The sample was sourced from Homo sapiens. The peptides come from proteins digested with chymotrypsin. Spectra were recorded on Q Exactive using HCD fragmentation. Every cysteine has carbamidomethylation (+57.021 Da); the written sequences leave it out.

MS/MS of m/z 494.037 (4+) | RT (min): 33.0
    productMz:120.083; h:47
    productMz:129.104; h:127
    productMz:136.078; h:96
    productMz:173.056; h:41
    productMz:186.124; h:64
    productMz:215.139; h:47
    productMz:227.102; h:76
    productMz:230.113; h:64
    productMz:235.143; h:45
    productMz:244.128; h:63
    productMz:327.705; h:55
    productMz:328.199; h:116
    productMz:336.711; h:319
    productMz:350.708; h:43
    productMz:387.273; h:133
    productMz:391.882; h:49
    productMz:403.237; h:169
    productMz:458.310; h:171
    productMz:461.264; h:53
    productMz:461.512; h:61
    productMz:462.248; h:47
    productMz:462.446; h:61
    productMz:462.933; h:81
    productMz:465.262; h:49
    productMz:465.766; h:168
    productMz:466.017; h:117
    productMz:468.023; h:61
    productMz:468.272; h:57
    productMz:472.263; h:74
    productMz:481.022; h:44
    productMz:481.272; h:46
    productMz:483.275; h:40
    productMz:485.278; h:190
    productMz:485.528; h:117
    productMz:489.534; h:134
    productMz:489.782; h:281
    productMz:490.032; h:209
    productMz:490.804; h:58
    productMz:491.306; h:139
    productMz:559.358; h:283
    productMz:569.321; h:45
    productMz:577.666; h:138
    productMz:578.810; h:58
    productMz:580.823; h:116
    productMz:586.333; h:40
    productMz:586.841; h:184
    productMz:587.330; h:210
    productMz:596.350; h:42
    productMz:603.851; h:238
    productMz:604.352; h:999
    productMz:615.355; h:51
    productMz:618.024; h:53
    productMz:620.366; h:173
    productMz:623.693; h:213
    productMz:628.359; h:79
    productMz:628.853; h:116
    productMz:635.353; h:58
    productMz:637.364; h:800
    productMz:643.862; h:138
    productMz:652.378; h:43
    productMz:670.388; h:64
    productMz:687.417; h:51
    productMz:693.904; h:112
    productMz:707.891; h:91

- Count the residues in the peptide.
  17 residues in total.

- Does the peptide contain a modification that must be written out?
  No, nothing to report.

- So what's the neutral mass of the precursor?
  It comes to 1972.119 Da, via (m/z − 1.00728) × 4.

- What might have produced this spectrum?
  NKRSTITSREIQTAVRL (confidence 0.99)

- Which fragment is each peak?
  215.139 [TI internal] | 230.113 [QT internal] | 350.708 [b6^2+] | 387.273 [y3] | 391.882 [b10^3+] | 458.310 [y4] | 468.272 [b4-H2O] | 472.263 [b12^3+] | 489.534 [p-H2O^4+] | 489.782 [p-NH3^4+] | 490.032 [p-NH3^4+ isotope] | 559.358 [y5] | 569.321 [b5-H2O] | 577.666 [y15^3+] | 578.810 [b10-NH3^2+] | 586.841 [y10^2+] | 587.330 [b5] | 620.366 [y16^3+] | 628.359 [y11-H2O^2+] | 628.853 [y11-NH3^2+] | 635.353 [b11-NH3^2+] | 637.364 [y11^2+] | 643.862 [b11^2+] | 670.388 [y6-NH3] | 687.417 [y6] | 693.904 [y12^2+] | 707.891 [b12^2+]

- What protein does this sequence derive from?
  Histone H2B type 1-D (H2BC5, P58876), residues 85 to 101; it is shared, with other genes numbering 12.

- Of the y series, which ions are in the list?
  y3, y4, y5, y6, y10, y11, y12, y15 and y16.